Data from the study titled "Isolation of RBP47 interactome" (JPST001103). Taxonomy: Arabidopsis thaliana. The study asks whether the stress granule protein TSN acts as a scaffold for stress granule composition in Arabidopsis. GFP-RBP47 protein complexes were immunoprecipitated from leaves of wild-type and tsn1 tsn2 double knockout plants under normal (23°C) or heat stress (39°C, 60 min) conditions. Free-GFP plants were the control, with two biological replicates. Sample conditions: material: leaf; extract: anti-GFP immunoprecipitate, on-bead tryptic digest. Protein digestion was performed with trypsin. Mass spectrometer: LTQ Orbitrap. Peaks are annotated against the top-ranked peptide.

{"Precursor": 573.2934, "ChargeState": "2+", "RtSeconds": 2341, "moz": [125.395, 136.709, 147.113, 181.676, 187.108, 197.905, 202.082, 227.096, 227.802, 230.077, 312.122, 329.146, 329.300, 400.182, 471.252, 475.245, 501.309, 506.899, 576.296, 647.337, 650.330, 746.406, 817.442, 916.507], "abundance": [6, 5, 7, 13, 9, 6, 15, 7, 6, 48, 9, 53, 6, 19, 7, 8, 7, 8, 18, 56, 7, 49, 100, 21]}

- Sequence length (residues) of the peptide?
  Its length is 12 residues.

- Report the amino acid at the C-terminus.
  It is lysine (K).

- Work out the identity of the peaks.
  147.113 [y1 +K], 475.245 [y5], 576.296 [y6 +T], 647.337 [y7 +A], 746.406 [y8 +V], 817.442 [y9 +A], 916.507 [y10 +V], 230.077 [b2 +ND], 329.146 [b3 +V], 400.182 [b4 +A], 312.122 [b3-NH3], 202.082 [a2]

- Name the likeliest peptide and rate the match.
  NDVAVATGAAEK (99%)

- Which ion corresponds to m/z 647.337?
  At m/z 647.337 the ion is y7, which denotes the last 7 residues (ATGAAEK), charge 1+.

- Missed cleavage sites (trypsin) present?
  No, none.